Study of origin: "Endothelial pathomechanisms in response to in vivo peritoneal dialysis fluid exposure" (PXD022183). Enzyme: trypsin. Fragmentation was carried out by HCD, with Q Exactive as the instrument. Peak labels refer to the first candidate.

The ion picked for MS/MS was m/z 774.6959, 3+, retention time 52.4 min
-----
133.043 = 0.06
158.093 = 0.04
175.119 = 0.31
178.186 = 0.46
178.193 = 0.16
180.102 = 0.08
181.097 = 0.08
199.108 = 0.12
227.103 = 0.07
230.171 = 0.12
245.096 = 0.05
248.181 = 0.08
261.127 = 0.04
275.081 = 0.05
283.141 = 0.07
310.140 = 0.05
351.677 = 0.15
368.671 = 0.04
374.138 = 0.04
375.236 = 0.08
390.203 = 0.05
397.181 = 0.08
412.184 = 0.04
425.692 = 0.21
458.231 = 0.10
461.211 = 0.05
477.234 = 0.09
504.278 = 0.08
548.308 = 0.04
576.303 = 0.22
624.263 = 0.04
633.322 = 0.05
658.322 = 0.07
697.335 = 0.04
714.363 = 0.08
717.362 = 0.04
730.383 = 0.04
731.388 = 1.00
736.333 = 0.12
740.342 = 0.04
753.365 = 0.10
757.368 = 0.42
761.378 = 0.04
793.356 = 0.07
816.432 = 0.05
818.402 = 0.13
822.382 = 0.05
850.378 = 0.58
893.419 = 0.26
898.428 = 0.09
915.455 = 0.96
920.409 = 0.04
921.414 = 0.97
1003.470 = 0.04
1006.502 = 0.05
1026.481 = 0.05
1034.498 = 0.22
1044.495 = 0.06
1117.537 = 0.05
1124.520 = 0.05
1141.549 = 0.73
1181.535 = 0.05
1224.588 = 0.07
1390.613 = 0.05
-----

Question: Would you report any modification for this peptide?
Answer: Yes, this peptide has a TMT 6/10/11-plex tag on the N-terminus, carbamidomethylation on C1, carbamidomethylation on C4 and oxidation on M9.

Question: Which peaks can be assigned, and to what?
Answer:
* 175.12 = y1+
* 375.24 = y3+
* 504.28 = y4+
* 633.32 = y5+
* 761.38 = y6+
* 818.40 = y7+
* 915.46 = y8+
* 458.23 = y8++
* 1044.50 = y9+
* 1141.55 = y10+
* 390.20 = b1+
* 477.23 = b2+
* 576.30 = b3+
* 736.33 = b4+
* 793.36 = b5+
* 850.38 = b6+
* 921.41 = b7+
* 1034.50 = b8+
* 1181.54 = b9+
* 158.09 = y1-NH3+
* 898.43 = y8-NH3+
* 1026.48 = y9-H2O+
* 1124.52 = y10-NH3+
* 1224.59 = y11-CH4SO+
* 1117.54 = b9-CH4SO+
* 548.31 = a3+
* 822.38 = a6+
* 893.42 = a7+
* 1006.50 = a8+
* 753.37 = parent-CH4SO+++
* 199.11 = PE-CO internal
* 227.10 = PE internal
* 245.10 = M[+15.9949]P internal
* 261.13 = IM[+15.9949] internal
* 275.08 = C[+57.0215]GG internal
* 283.14 = PGQ internal
* 374.14 = M[+15.9949]PE internal
* 412.18 = EPGQ internal
* 133.04 = imm(C(cam))
* 230.17 = tag ion

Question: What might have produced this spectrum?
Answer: [+229.1629]-C[+57.0215]SVC[+57.0215]GGAIM[+15.9949]PEPGQEETVR, 99%

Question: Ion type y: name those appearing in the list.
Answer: y1, y3, y4, y5, y6, y7, y8, y9 and y10.